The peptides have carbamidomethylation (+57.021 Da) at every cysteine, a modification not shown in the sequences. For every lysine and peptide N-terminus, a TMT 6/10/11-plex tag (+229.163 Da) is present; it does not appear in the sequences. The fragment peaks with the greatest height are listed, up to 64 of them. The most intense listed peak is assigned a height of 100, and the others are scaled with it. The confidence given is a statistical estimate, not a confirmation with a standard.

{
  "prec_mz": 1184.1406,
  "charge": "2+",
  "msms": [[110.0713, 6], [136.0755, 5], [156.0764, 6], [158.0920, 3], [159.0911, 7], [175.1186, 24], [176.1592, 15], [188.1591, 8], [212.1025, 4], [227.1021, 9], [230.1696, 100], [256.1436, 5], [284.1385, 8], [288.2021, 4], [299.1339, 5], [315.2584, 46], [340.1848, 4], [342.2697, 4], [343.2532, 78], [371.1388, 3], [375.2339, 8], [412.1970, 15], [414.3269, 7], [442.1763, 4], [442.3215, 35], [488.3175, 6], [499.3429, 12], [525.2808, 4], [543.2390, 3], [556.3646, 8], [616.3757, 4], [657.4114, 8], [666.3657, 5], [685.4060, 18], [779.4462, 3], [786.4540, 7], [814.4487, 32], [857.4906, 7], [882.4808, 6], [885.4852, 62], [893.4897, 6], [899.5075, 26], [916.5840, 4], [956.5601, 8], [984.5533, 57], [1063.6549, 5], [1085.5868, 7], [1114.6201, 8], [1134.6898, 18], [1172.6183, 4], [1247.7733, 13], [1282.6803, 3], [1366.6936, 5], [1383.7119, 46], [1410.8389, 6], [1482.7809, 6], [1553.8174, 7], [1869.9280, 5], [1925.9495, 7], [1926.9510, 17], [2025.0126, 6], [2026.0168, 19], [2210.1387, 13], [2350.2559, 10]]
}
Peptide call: IVGGEEAVPNSWPWQLSLR (0.99)
Chemical formula: C106[13C]4H168N27[15N]O30 | Theoretical neutral mass: 2366.2586 Da | Bond coverage: 16 of 18 | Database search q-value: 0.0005 | Residues the ladder does not order: P9-N10, P13-W14
Annotated peaks:
- y1, 175.1186
- y2, 288.2021
- y3, 375.2339
- y4, 488.3175
- y5, 616.3757
- y7, 899.5075
- y8, 1085.5868
- y9, 1172.6183
- y11, 1383.7119
- y12, 1482.7809
- y13, 1553.8174
- y17, 1925.9495
- y18, 2025.0126
- b1, 343.2532
- b2, 442.3215
- b3, 499.3429
- b4, 556.3646
- b5, 685.4060
- b6, 814.4487
- b7, 885.4852
- b8, 984.5533
- b11, 1282.6803
- y1-17, 158.0920
- y7-17, 882.4808
- y11-17, 1366.6936
- a1, 315.2584
- a2, 414.3269
- a5, 657.4114
- a6, 786.4540
- a7, 857.4906
- a8, 956.5601
- internal PN, 212.1025
- internal WP-28, 256.1436
- internal WP, 284.1385
- internal PNS, 299.1339
- internal PWQ, 412.1970
- internal PWQL, 525.2808
- Imm-W, 159.0911
- tag ion, 230.1696

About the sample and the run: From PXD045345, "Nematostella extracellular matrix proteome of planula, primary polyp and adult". Sample organism: Nematostella vectensis. Conditions of this sample: material: decellularized mesoglea (extracellular matrix). The protease used was trypsin. What were the spectra measured on? Q Exactive.